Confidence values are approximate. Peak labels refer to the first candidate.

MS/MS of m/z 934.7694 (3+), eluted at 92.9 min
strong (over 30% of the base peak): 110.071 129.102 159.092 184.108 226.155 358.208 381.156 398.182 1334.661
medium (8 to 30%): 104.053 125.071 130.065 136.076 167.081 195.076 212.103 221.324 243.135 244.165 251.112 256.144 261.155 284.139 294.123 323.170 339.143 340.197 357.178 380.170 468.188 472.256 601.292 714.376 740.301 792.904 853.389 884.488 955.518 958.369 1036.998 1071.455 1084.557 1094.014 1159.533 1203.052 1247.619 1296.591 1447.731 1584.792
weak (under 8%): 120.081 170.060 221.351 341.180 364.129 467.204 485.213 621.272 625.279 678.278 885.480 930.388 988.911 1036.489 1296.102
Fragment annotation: 261.155 y2+; 358.208 y3+; 472.256 y4+; 601.292 y5+; 714.376 y6+; 884.488 y8+; 955.518 y9+; 1084.557 y10+; 1247.619 y11+; 1334.661 y12+; 1447.731 y13+; 1584.792 y14+; 792.904 y14++; 1036.489 y18++; 1094.014 y19++; 1159.533 y20++; 1203.052 y21++; 1296.102 y22++; 212.103 b2+; 398.182 b3+; 485.213 b4+; 678.278 b11++; 340.197 y3-H2O+; 341.180 y3-NH3+; 195.076 b2-NH3+; 380.170 b3-H2O+; 381.156 b3-NH3+; 467.204 b4-H2O+; 468.188 b4-NH3+; 184.108 a2+; 226.155 int(PK); 243.135 int(LE); 256.144 int(PW-CO); 284.139 int(PW); 357.178 int(ENL); 104.053 M immonium; 110.071 H immonium; 136.076 Y immonium; 159.092 W immonium; 1036.998 y18++ 13C
Matches:
1. NPWSMDENLMHISYEAGILENPKN - 0.99
Precursor mass error: +2.7 ppm; Intensity explained: 76%; Bonds covered: 17 of 23; Species: Homo sapiens

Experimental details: The sample derives from Homo sapiens. Recorded for this sample: material: liver tissue; method: LC-MS/MS, Q Exactive HF. The experiment used HCD for fragmentation.